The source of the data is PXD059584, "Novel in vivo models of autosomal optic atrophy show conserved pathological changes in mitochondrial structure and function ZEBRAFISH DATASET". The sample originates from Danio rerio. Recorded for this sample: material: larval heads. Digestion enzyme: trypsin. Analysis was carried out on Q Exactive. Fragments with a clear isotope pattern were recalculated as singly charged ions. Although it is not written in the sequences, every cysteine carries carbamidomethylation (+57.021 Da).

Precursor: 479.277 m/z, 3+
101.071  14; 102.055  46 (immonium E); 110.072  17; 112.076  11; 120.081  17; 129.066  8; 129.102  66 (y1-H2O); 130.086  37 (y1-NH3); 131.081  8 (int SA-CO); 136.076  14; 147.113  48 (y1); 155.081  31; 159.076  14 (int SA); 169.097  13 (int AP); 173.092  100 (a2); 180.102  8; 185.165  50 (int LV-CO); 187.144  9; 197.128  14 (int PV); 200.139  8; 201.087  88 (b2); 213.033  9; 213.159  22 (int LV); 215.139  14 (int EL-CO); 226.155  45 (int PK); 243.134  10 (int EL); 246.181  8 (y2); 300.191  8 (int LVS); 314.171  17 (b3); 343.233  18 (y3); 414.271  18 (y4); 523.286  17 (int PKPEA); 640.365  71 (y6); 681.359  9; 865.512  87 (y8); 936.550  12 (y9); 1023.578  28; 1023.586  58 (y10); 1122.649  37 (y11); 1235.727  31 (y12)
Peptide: AELVSAPKPEAPVK (near certain, 99%)
Mods: none; Bonds covered: 10 of 13; Source protein: Nascent polypeptide-associated complex subunit alpha isoform X1 (naca, A0AC58IIH6); Species: Danio rerio; Measured neutral mass: 1434.809 Da